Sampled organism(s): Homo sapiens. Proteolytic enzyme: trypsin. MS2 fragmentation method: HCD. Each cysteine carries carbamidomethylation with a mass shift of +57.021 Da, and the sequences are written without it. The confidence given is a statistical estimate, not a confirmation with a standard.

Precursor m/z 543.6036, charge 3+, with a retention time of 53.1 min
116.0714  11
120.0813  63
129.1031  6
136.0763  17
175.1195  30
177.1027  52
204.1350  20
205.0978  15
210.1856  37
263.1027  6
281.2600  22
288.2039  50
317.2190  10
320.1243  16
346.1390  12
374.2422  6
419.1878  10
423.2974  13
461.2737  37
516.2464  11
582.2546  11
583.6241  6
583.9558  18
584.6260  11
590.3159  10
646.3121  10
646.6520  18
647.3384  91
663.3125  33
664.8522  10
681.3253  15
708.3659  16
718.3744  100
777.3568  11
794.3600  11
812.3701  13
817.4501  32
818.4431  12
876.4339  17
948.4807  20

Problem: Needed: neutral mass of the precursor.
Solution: The value is 1627.789 Da, the product of (m/z − 1.00728) and 3.

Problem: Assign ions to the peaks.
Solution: 204.1350 is y(2), 317.2190 is y(3), 374.2422 is y(4), 461.2737 is y(5), 590.3159 is y(6), 647.3384 is y(7), 718.3744 is y(8), 817.4501 is y(9), 948.4807 is y(10), 205.0978 is b(2), 320.1243 is b(3), 681.3253 is b(6), 812.3701 is b(7), 129.1031 is y(1)-H2O, 663.3125 is b(6)-H2O, 794.3600 is b(7)-H2O, 177.1027 is a(2), 263.1027 is int FD, 120.0813 is imm(F)

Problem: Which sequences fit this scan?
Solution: GFDFTLMVAGESGLGK
Est. probability: 99%

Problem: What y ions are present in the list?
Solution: y2, y3, y4, y5, y6, y7, y8, y9 and y10.